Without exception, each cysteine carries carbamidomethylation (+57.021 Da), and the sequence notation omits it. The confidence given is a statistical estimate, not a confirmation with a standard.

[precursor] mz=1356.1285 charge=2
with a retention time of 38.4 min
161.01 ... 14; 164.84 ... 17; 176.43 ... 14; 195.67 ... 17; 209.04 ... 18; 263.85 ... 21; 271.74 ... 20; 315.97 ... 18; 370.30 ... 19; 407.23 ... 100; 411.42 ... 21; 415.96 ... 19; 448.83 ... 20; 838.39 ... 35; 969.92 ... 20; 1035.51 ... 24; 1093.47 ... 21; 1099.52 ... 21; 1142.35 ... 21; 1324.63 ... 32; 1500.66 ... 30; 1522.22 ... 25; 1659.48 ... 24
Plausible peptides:
1. EIEM[+15.9949]TTQHLINDGFDIGTGTDPYK - 60%
Peaks accounted for:
407.23	y3
838.39	y8
1035.51	b9-64
1099.52	b9

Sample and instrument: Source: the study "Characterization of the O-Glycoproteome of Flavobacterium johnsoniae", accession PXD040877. Organism(s): Flavobacterium johnsoniae UW101. Conditions of this sample: strain: UW101; extract: SDS-PAGE gel bands, trypsin digest. The proteins were cleaved with trypsin. Instrument for these spectra: Orbitrap Fusion Lumos.